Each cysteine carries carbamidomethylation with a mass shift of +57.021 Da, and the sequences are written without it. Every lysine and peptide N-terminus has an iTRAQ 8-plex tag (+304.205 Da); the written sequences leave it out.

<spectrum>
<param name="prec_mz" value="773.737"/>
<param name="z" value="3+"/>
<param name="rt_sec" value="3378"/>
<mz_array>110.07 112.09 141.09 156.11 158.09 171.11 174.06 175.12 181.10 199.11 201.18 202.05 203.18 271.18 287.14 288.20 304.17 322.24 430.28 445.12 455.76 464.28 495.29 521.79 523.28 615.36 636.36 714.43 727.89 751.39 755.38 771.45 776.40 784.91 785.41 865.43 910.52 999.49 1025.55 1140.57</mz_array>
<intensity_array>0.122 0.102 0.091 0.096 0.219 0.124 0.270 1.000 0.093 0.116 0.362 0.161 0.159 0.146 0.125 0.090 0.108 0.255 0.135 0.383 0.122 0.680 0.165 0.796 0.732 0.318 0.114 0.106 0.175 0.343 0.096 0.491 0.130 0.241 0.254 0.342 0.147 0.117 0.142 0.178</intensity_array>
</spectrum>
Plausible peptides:
1. W(diox)IDNPTVDDRGVGQAAIR | 0.90
Molecular formula: C92[13C]7H159N30[15N]O33; Explained intensity: 76%; Precursor neutral mass: 2318.189 Da; Residues whose order the peaks leave open: P5-D8, G13-Q14
Ion assignments:
* 112.09 = imm R-NH3
* 158.09 = y1-NH3
* 171.11 = internal-PT-CO
* 175.12 = y1
* 181.10 = internal-PT-H2O
* 199.11 = internal-PT
* 271.18 = y2-NH3
* 288.20 = y2
* 430.28 = y4
* 455.76 = y9-NH3^2
* 464.28 = y9^2
* 495.29 = a1
* 521.79 = y10^2
* 523.28 = b1
* 615.36 = y6
* 636.36 = b2
* 714.43 = y7
* 727.89 = y14^2
* 751.39 = b3
* 771.45 = y8
* 776.40 = y15-NH3^2
* 784.91 = y15^2
* 785.41 = y15^2 iso1
* 865.43 = b4
* 910.52 = y9-NH3
* 1025.55 = y10-NH3
* 1140.57 = y11-NH3

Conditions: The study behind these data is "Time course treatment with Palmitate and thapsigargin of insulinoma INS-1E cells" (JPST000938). The sample was obtained from Rattus rattus. The sample: material: INS-1E insulinoma cells; strain: INS-1E. enzyme=trypsin. Spectra from LTQ Orbitrap Velos, fragmentation method HCD.